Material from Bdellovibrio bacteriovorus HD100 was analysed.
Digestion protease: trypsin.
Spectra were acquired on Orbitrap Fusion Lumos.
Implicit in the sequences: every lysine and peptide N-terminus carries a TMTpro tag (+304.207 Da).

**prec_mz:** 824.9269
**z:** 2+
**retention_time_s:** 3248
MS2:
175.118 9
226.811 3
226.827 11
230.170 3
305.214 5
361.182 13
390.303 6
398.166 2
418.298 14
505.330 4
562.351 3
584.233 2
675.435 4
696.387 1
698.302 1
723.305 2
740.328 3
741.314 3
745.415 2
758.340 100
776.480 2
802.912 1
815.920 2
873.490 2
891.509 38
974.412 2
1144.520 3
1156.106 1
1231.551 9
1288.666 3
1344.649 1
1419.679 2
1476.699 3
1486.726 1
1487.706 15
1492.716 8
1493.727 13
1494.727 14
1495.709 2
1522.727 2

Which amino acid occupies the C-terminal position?
R = arginine.

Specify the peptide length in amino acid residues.
It contains 13 residues.

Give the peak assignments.
y1: 175.118
whole tag: 305.214
y3: 361.182
a1: 390.303
int(DPQG): 398.166
b1: 418.298
b2: 505.330
b3: 562.351
int(PQGDAD): 584.233
b4: 675.435
y7-H2O: 740.328
y7-NH3: 741.314
y7: 758.340
b5: 776.480
parent-H2O++: 815.920
b6-H2O: 873.490
b6: 891.509
y9: 974.412
y11: 1144.520
y12: 1231.551
b10: 1288.666

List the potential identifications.
ISGLTDPQGDADR (99%)